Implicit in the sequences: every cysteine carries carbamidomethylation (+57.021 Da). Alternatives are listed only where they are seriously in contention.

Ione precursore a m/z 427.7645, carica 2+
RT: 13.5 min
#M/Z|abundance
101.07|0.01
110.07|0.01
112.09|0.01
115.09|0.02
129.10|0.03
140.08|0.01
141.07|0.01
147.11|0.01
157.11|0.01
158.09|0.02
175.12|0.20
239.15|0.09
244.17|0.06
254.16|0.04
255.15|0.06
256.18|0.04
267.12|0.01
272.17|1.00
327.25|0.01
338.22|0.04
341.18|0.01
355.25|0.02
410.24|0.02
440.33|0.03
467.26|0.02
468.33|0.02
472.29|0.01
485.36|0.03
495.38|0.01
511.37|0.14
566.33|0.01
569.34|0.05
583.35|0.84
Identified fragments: y1 +R (175.12); y2 +P (272.17); b2 +VR (256.18); b3 +V (355.25); b4 +I (468.33); b5 +D (583.35); y1-H2O (157.11); y1-NH3 (158.09); y2-H2O (254.16); y2-NH3 (255.15); b2-NH3 (239.15); b3-NH3 (338.22); b5-NH3 (566.33); a3 (327.25); a4 (440.33); immonium R-NH3 (112.09)
Leading candidate: VRVIDPR (98%)
Mods: none | Formula: C37H67N13O10 | Error: +1.2 ppm | Intensity explained: 84% | Cleavages seen: 5 of 6 | From protein: Coronin-1C (CORO1C, Q9ULV4) | Taxon: Homo sapiens | Residues the ladder does not order: V1-R2

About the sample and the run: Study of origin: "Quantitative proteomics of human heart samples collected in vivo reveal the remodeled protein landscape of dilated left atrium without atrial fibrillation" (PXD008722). organism=Homo sapiens. Sample conditions: material: right atrium biopsy; clinical group: mitral valve regurgitation; fraction: 7. Peptides were produced with trypsin as the protease. The spectra come from Q Exactive, and fragmentation was by HCD.